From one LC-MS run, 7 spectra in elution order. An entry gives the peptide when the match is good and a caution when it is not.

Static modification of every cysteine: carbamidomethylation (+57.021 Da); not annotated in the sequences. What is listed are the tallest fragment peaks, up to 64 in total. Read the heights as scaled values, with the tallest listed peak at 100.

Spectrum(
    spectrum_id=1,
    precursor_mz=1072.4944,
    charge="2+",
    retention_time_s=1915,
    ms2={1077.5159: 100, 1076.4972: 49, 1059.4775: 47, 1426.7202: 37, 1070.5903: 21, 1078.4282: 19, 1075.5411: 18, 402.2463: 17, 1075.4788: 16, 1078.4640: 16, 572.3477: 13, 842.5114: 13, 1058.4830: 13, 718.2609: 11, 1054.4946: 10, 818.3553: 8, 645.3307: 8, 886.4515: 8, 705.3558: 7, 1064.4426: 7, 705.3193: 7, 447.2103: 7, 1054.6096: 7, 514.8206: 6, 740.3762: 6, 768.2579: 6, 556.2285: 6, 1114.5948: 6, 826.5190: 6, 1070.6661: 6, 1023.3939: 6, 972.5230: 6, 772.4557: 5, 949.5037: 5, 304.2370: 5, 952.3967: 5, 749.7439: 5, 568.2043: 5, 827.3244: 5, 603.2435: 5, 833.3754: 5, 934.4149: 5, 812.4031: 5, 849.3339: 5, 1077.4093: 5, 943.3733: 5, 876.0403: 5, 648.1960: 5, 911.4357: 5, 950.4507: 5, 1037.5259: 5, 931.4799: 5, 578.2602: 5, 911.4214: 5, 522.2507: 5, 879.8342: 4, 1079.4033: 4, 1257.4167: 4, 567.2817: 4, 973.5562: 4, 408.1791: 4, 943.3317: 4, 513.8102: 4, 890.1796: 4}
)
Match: GGEGDSSQPQSGEGEAVAVNIR [possible]
Annotation: y3 (402.25), y5 (572.35), y11 (1114.59), y14 (1426.72), b8 (718.26), b10 (943.37), y14-NH3(2+) (705.36), y16-H2O(2+) (812.40)

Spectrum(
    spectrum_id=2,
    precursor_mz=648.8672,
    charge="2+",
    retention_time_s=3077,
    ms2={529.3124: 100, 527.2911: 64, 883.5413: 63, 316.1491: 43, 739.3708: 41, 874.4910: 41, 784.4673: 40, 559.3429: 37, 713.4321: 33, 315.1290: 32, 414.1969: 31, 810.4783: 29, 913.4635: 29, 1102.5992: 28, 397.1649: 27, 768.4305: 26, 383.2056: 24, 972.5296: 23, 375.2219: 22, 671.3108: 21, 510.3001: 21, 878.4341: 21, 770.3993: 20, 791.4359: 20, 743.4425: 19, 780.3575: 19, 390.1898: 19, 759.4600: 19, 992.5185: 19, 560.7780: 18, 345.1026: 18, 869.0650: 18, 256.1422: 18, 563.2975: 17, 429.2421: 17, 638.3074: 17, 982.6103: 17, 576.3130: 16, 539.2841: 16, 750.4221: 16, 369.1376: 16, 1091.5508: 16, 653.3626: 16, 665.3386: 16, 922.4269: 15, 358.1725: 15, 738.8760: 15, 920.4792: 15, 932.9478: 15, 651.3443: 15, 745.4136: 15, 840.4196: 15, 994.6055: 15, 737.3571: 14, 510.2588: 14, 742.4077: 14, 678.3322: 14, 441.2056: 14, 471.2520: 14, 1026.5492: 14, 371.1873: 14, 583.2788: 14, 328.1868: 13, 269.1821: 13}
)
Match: ANEVVAALPWVK [probable]
Annotation: y4 (529.31), y6 (713.43), y7 (784.47), y8 (883.54), y9 (982.61), b3 (315.13), b4 (414.20), b8 (768.43), b4-NH3 (397.16), b7-NH3 (638.31), b8-H2O (750.42), int(EVV) (328.19), int(PWV) (383.21)

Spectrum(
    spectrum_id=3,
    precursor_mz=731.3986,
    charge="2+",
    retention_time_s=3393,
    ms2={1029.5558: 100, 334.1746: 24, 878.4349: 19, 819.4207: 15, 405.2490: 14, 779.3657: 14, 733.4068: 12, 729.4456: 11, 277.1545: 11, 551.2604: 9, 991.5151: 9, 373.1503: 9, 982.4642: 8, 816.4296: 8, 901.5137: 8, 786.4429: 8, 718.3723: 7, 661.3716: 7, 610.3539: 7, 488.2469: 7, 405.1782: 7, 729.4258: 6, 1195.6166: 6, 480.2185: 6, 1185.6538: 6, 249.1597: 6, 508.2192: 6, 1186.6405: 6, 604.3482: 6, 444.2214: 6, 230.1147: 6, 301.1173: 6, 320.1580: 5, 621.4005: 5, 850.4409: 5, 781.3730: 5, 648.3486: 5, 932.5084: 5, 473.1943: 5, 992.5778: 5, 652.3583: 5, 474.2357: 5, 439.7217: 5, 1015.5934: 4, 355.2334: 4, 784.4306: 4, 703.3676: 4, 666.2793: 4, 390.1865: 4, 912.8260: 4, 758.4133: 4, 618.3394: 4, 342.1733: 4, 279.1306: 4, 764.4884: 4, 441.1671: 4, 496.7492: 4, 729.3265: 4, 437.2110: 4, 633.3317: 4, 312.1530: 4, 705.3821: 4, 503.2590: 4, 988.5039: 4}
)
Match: LYGVPLTDLDSIR [confident]
Annotation: y6 (718.37), y7 (819.42), y8 (932.51), y9 (1029.56), y11 (1185.65), b2 (277.15), b3 (334.17), a2 (249.16), int(YGV) (320.16)

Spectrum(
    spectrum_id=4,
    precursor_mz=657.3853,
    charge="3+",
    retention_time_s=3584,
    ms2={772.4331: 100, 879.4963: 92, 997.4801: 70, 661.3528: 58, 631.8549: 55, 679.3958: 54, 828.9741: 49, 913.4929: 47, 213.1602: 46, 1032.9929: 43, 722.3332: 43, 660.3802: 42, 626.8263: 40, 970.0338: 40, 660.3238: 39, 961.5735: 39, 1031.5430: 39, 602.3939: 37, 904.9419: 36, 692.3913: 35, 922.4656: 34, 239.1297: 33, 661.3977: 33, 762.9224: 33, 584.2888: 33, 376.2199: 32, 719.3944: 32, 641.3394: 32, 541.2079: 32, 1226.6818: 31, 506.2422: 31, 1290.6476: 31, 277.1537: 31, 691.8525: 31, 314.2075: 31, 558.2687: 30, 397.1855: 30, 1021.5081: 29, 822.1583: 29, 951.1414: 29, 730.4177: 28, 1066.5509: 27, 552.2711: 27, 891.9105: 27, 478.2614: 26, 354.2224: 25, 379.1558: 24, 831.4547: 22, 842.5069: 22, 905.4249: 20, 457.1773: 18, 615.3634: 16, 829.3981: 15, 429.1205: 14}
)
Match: VITLWYRPPELLLGATK [probable]
Annotation: y4 (376.22), y6 (602.39), y12(2+) (679.40), y13(2+) (772.43), y14(2+) (828.97), y15(2+) (879.50), b2 (213.16), b3 (314.21)

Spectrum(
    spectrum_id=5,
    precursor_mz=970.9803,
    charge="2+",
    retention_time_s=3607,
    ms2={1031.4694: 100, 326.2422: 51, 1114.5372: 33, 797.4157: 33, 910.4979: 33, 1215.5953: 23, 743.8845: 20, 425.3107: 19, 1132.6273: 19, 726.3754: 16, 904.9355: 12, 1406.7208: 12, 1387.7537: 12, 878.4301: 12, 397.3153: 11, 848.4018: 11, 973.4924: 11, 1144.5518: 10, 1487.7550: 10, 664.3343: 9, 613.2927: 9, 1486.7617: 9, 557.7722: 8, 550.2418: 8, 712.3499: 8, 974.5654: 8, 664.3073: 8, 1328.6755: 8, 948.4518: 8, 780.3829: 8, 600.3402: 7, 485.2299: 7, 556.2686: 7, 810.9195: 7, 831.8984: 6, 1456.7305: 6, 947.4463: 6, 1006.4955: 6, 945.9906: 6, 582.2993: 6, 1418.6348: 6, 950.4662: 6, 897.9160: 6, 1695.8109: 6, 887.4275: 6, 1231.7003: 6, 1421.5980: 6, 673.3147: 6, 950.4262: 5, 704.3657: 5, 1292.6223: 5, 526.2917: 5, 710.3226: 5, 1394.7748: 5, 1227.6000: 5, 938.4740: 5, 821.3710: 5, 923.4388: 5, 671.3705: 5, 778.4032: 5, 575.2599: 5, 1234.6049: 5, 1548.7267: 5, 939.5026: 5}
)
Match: DIQQQLAIPNWEQAMR [probable]
Annotation: y8 (1031.47), y9 (1144.55), y10 (1215.60), y11 (1328.68), y12 (1456.73), b4 (485.23), b5 (613.29), b6 (726.38), b7 (797.42), b8 (910.50), y14-NH3 (1695.81), b7-NH3 (780.38)

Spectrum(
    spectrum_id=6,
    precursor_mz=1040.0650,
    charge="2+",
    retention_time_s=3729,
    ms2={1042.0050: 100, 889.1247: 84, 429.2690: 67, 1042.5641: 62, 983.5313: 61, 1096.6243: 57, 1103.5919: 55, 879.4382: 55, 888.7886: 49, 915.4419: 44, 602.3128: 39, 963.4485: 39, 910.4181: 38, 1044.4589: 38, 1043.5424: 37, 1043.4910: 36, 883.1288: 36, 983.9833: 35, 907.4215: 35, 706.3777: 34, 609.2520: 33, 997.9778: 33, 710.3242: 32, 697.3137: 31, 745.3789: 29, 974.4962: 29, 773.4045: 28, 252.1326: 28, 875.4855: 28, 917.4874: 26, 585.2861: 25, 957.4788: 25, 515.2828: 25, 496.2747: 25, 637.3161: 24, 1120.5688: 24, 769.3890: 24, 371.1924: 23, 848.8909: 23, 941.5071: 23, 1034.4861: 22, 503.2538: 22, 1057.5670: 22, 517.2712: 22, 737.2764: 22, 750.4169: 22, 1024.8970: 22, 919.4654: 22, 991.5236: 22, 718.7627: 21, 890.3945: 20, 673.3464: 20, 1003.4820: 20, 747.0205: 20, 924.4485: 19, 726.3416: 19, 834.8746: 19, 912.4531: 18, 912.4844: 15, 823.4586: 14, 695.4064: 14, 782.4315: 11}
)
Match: EQLLQGVQSLPIPMQIER [possible]
Annotation: y6 (773.40), y9 (1096.62), b3 (371.19), b9 (983.53), b7-H2O (750.42)

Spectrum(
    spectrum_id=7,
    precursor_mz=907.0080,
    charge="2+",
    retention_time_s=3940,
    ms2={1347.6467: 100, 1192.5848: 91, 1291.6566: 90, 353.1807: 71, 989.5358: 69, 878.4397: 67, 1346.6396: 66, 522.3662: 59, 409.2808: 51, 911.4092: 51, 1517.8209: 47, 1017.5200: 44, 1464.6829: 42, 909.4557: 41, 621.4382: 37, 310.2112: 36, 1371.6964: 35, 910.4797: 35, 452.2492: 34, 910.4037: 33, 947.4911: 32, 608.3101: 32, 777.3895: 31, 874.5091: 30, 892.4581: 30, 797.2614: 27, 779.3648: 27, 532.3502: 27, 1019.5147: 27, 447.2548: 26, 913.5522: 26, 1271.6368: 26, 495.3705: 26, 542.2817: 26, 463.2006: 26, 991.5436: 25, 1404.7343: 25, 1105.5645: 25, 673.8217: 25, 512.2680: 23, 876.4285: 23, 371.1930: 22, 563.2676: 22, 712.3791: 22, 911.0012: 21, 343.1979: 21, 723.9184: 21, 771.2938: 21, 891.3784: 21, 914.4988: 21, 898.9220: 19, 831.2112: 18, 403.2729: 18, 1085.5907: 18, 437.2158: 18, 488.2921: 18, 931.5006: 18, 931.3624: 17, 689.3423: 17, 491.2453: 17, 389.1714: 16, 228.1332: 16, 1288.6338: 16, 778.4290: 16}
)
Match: VPVLIVSSADMAQEILK [probable]
Annotation: y8 (947.49), y10 (1105.56), y11 (1192.58), y12 (1291.66), y13 (1404.73), y14 (1517.82), b4 (409.28), b5 (522.37), b6 (621.44), int(PVL) (310.21), int(QEI-H2O) (353.18), int(QEI) (371.19)

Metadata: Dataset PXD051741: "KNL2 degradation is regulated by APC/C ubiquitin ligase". In terms of species, the sample is from Arabidopsis thaliana. The sample: extract: IgG bead affinity purification, in-gel tryptic digest. Digestion of the proteins employed trypsin. What were the spectra measured on? maXis.